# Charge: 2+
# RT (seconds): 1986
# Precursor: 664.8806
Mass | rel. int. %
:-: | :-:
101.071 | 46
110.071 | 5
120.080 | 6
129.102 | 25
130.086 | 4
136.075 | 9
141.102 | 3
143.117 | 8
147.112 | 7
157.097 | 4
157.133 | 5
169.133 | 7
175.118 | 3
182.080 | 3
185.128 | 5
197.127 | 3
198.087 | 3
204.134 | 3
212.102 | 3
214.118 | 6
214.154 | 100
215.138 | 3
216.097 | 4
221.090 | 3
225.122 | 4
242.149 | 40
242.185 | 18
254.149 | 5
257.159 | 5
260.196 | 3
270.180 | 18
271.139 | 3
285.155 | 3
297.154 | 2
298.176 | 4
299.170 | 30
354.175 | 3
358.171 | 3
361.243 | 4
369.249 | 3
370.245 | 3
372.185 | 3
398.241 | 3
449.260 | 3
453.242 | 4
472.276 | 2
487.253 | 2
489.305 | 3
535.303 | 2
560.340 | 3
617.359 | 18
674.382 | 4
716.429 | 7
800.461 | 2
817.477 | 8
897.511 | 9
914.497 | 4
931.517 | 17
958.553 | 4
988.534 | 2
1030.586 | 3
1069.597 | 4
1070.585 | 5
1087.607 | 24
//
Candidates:
#1 [Carbamidomethyl]-ALGVNTVGAQTLK - 60%
#2 another sequence or form - 40%
Neutral mass: 1327.747 Da
Assignments: 147.11 -> y1, 260.20 -> y2, 361.24 -> y3, 489.31 -> y4, 560.34 -> y5, 617.36 -> y6, 716.43 -> y7, 817.48 -> y8, 931.52 -> y9, 1030.59 -> y10, 1087.61 -> y11, 242.15 -> b2, 299.17 -> b3, 398.24 -> b4, 129.10 -> y1-H2O, 130.09 -> y1-NH3, 242.19 -> y2-H2O, 472.28 -> y4-NH3, 914.50 -> y9-NH3, 1069.60 -> y11-H2O, 1070.59 -> y11-NH3, 535.30 -> y11-H2O++, 101.07 -> a1, 214.15 -> a2, 370.25 -> a4, 157.10 -> int(GV), 197.13 -> int(TL-H2O), 198.09 -> int(NT-H2O), 214.12 -> int(VN), 215.14 -> int(TL), 216.10 -> int(NT), 270.18 -> int(LGV), 271.14 -> int(GVN), 358.17 -> int(GAQT), 372.19 -> int(GVNT)

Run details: Sample conditions: material: liver. Peptides were generated by digestion with trypsin. Fragmentation type: HCD.